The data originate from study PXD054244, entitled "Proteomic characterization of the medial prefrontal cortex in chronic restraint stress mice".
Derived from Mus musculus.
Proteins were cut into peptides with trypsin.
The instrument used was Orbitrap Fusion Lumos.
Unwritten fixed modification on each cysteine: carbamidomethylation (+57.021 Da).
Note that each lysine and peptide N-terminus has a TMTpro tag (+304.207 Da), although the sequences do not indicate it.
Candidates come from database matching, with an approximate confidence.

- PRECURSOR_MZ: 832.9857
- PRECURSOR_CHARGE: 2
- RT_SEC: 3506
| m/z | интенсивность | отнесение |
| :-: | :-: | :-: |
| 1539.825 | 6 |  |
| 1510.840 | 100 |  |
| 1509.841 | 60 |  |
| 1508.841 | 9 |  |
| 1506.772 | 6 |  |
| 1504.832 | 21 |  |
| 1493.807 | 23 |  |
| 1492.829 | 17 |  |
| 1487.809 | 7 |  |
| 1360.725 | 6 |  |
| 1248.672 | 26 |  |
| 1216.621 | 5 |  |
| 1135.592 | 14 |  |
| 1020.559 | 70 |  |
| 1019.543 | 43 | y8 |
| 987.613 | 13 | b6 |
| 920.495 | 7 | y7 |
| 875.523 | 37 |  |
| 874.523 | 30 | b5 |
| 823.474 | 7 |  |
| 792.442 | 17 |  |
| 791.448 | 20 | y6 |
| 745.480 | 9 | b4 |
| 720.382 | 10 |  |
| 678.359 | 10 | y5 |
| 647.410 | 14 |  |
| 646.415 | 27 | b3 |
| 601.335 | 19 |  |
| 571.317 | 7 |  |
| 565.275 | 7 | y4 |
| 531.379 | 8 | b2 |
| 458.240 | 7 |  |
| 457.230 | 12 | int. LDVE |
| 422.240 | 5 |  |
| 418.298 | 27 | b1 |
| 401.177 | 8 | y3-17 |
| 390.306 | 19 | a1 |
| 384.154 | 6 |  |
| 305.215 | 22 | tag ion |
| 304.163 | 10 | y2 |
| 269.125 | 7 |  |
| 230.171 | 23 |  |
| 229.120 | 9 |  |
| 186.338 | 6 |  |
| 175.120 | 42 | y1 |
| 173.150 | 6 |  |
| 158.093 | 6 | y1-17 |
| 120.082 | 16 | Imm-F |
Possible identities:
#1 ILDVEIIFNER | confident, 99%
Elemental formula: C70[13C]7H126N16[15N]2O22 | Monoisotopic mass: 1663.9470 Da | Error: +5.9 ppm | Explained intensity: 38% | Observed mass: 1663.957 Da